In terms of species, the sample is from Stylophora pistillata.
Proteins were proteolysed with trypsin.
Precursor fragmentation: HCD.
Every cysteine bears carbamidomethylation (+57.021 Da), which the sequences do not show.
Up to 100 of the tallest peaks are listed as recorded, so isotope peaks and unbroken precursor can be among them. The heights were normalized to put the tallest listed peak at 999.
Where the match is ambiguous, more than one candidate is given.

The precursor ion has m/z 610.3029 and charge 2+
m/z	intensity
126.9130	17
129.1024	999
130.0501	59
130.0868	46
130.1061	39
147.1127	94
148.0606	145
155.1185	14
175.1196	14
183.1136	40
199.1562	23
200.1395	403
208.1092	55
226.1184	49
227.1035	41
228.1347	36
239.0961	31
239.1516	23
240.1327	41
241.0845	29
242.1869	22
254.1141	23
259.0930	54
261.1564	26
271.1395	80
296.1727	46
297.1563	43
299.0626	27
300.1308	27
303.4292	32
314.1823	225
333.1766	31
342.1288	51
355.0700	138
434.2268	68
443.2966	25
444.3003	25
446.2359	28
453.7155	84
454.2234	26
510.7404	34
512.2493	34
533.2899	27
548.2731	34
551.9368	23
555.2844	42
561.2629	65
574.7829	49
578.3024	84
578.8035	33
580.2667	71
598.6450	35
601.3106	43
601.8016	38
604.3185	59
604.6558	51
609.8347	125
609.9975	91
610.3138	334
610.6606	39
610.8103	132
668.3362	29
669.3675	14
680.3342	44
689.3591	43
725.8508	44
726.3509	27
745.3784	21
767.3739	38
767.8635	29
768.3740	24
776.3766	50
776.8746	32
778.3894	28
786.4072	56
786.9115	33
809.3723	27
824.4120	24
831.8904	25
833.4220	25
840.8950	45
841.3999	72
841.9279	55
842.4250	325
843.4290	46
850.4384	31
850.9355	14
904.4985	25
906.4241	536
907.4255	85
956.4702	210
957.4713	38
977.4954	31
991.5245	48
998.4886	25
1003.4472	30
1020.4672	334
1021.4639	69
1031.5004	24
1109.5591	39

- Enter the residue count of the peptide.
  Residues: 11.

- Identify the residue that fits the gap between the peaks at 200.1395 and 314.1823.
  The spacing of 114.0428 matches asparagine (N), whose residue mass is 114.0429.

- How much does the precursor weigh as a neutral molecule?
  From (m/z − 1.00728) × 2 we get 1218.591 Da.

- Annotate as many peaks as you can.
  y1 +K: 147.1127
y3 +GE: 333.1766
y4 +T: 434.2268
y5 +V: 533.2899
y6 +M(+15.99): 680.3342
y7 +E: 809.3723
y8 +P: 906.4241
y8(2+): 453.7155
y9 +N: 1020.4672
y9(2+): 510.7404
y10(2+) +K: 574.7829
b2 +AK: 200.1395
b3 +N: 314.1823
y1-H2O: 129.1024
y1-NH3: 130.0868
y7-CH4SO: 745.3784
y8-CH4SO: 842.4250
y9-CH4SO: 956.4702
y9-NH3: 1003.4472
b2-NH3: 183.1136
b3-H2O: 296.1727
b3-NH3: 297.1563
precursor-CH4SO(2+): 578.3024
y1-H2O M+1: 130.1061
precursor-CH4SO(2+) M+1: 578.8035
y8-CH4SO M+1: 843.4290
y8 M+1: 907.4255
y9-CH4SO M+1: 957.4713
y9 M+1: 1021.4639

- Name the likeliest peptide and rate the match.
  AKNPEM(+15.99)VTGEK
Estimated probability: 0.99
Also possible: -

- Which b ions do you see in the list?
  b2 and b3.

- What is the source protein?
  Eukaryotic translation initiation factor 2 subunit 2 (EIF2S2, A0A2B4S0K0), residues 144 to 154.

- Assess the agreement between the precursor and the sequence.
  The deviation from the calculated m/z of 610.3030 is -0.2 ppm.